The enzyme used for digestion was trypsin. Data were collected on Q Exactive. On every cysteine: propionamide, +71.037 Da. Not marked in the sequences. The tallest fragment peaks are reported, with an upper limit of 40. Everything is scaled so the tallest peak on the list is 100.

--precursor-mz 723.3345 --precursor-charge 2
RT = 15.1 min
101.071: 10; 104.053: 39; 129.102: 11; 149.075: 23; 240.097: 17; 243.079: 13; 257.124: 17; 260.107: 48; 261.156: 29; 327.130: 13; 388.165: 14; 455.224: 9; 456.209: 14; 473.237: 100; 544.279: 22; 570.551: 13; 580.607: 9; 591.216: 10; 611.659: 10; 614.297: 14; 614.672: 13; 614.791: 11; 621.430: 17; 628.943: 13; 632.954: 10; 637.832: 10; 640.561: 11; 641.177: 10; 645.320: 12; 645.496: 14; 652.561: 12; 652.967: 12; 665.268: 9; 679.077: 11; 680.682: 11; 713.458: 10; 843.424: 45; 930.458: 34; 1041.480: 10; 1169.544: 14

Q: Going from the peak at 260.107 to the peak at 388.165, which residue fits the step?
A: With a residue mass of 128.059, glutamine (Q) matches the gap of 128.058.

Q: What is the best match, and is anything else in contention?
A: MQQQSPTTAPDNK (high)

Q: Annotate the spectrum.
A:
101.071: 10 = Q immonium; 104.053: 39 = M immonium; 129.102: 11 = y1-H2O; 149.075: 23 = none; 240.097: 17 = none; 243.079: 13 = b2-NH3; 257.124: 17 = internal QQ; 260.107: 48 = b2; 261.156: 29 = y2; 327.130: 13 = internal PDN; 388.165: 14 = b3; 455.224: 9 = y4-H2O; 456.209: 14 = y4-NH3; 473.237: 100 = y4; 544.279: 22 = y5; 570.551: 13 = none; 580.607: 9 = none; 591.216: 10 = none; 611.659: 10 = none; 614.297: 14 = none; 614.672: 13 = none; 614.791: 11 = none; 621.430: 17 = none; 628.943: 13 = none; 632.954: 10 = none; 637.832: 10 = none; 640.561: 11 = none; 641.177: 10 = none; 645.320: 12 = y6; 645.496: 14 = none; 652.561: 12 = none; 652.967: 12 = none; 665.268: 9 = none; 679.077: 11 = none; 680.682: 11 = none; 713.458: 10 = none; 843.424: 45 = y8; 930.458: 34 = y9; 1041.480: 10 = y10-NH3; 1169.544: 14 = y11-NH3

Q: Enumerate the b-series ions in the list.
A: b2 and b3.